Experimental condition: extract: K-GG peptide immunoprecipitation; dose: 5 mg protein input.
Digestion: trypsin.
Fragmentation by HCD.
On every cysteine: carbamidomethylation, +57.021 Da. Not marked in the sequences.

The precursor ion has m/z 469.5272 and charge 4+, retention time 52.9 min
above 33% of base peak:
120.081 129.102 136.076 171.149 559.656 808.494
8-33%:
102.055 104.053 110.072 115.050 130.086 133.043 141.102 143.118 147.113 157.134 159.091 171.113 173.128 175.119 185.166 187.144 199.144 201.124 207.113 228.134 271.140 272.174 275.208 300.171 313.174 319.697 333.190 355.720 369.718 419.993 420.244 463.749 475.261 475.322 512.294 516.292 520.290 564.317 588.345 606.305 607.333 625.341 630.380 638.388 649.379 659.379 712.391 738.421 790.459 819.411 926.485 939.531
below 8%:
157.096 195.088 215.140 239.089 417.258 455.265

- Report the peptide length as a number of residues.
  Number of residues: 17.

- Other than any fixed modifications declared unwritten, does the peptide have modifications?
  None to report.

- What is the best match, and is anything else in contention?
  1. VVPGNRVTIMGIYSIKK [very high, 99%]

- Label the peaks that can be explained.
  147.113 [y1] | 275.208 [y2] | 475.322 [y4] | 638.388 [y5] | 319.697 [y5 2+] | 808.494 [y7] | 939.531 [y8] | 790.459 [y14 2+] | 559.656 [y15 3+] | 419.993 [y15 4+] | 199.144 [b2] | 129.102 [y1-H2O] | 130.086 [y1-NH3] | 171.149 [a2] | 625.341 [internal PGNRVT] | 104.053 [imm M] | 136.076 [imm Y] | 420.244 [y15 4+ M+1]